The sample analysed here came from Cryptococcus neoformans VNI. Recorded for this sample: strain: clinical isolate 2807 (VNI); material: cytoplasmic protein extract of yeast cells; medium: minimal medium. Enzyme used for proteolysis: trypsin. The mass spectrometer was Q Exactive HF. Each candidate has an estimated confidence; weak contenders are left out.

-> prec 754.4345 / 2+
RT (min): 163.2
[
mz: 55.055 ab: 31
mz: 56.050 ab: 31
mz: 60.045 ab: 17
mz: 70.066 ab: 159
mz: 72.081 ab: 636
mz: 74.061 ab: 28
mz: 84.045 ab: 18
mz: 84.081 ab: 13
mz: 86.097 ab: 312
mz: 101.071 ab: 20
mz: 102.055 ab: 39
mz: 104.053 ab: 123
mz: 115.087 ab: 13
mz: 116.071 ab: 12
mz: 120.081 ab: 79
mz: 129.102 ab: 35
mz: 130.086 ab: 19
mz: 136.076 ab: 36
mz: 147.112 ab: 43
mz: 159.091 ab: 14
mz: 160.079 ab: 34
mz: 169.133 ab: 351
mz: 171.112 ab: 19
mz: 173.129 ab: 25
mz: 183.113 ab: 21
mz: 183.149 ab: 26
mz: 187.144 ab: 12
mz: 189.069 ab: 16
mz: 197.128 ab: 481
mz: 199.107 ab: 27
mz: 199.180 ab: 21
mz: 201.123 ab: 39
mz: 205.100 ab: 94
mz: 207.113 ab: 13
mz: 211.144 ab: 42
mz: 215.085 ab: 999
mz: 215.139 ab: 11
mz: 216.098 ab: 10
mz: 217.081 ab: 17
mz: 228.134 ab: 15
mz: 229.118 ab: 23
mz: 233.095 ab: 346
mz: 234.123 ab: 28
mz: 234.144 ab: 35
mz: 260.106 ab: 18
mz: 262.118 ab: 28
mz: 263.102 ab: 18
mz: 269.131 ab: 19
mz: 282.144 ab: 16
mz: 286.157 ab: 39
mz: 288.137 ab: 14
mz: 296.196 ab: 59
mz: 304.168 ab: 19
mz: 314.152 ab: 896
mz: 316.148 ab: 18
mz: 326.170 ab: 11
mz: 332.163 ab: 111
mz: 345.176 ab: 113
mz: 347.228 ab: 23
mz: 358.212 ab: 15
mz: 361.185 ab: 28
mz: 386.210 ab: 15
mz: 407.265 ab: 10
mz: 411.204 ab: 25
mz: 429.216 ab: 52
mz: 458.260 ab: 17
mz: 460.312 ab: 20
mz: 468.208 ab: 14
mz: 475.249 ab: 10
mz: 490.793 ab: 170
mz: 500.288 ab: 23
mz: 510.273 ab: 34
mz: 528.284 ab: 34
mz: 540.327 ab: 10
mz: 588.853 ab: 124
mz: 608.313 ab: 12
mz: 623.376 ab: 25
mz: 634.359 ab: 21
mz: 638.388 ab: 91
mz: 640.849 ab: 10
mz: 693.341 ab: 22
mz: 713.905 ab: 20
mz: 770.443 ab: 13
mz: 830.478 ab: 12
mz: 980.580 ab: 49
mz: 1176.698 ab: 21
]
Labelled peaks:
* 147.112 = y1
* 234.144 = y2
* 347.228 = y3
* 460.312 = y4
* 623.376 = y5
* 770.443 = y6
* 980.580 = y8
* 490.793 = y8++
* 540.327 = y9++
* 1176.698 = y10
* 588.853 = y10++
* 638.388 = y11++
* 233.095 = b2
* 332.163 = b3
* 429.216 = b4
* 528.284 = b5
* 129.102 = y1-H2O
* 130.086 = y1-NH3
* 215.085 = b2-H2O
* 314.152 = b3-H2O
* 411.204 = b4-H2O
* 510.273 = b5-H2O
* 205.100 = a2
* 304.168 = a3
* 500.288 = a5
* 169.133 = internal VP-CO
* 173.129 = internal TV-CO
* 183.113 = internal TV-H2O
* 183.149 = internal PL-CO
* 197.128 = internal VP
* 201.123 = internal TV
* 211.144 = internal PL
* 296.196 = internal VPV
* 358.212 = internal PLF
* 407.265 = internal PVPL
* 634.359 = internal PLFYI
* 60.045 = S immonium
* 70.066 = P immonium
* 72.081 = V immonium
* 74.061 = T immonium
* 84.081 = K-NH3 immonium
* 86.097 = L/I immonium
* 104.053 = M immonium
* 120.081 = F immonium
* 136.076 = Y immonium
Candidate peptides:
  MTVPVPLFYIISK	99%
Modified residues: none
Calculated monoisotopic mass: 1506.8520 Da
Precursor error: +1.6 ppm
Matched intensity: 87%
Bond coverage: 10 of 12
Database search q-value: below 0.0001
Species: Cryptococcus neoformans
Stretches of unproven order: M1-T2, P6-L7